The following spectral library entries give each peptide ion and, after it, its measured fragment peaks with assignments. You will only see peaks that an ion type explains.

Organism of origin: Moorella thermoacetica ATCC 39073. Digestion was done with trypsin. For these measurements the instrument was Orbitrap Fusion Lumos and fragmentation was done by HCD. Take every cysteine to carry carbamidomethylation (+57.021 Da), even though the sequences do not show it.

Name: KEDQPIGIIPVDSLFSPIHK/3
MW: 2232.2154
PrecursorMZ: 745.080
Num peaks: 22
110.072 327 imm. H
120.081 771 imm. F
129.102 435 y1-18
130.087 189 y1-17
147.113 311 y1
266.162 166 y2-18
268.166 168 int. PIG
284.171 323 y2
312.155 439 int. PVD
399.190 239 int. PVDS
494.313 426 y4
501.230 160 b4
512.277 127 int. PVDSL
581.343 281 y5
620.343 322 y11^2+
768.392 519 b7
881.472 999 b8
928.528 258 y8
994.562 778 b9
1043.554 558 y9
1142.636 215 y10
1239.683 771 y11
How sure: 99%

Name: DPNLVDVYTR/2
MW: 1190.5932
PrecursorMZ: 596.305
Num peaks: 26
136.076 47 imm. Y
175.119 140 y1
185.092 178 a2
195.077 41 b2-18
212.103 125 int. PN
213.087 161 b2
259.140 39 y2-17
276.167 56 y2
299.139 42 a3
309.121 44 b3-18
310.103 51 b3-17
325.187 76 int. PNL
327.130 321 b3
412.220 112 a4
422.205 62 b4-18
439.231 150 y3
440.214 201 b4
538.299 411 y4
538.791 52 y9^2+
539.291 70 y9^2+ isotope
587.791 37 precursor-17^2+
653.326 817 y5
752.395 999 y6
865.479 401 y7
962.493 62 y8-17
979.521 320 y8
How sure: 99%

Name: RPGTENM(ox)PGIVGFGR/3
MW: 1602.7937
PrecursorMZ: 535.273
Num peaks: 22
120.081 144 imm. F
175.119 360 y1
254.162 157 b2
268.164 96 int. PGI
304.166 98 int. VGF
328.163 189 b6^2+
392.675 106 b7-18^2+
393.166 182 b7-17^2+
401.680 611 b7^2+
401.734 215 y8^2+
436.230 977 y4
470.206 90 b9-17^2+
478.712 139 b9^2+
513.939 601 precursor-64^3+
541.274 185 b5
627.327 110 a6
648.387 372 y6
655.316 999 b6
705.407 359 y7
738.357 158 b7-64
956.422 304 b9
1069.513 112 b10
How sure: 99%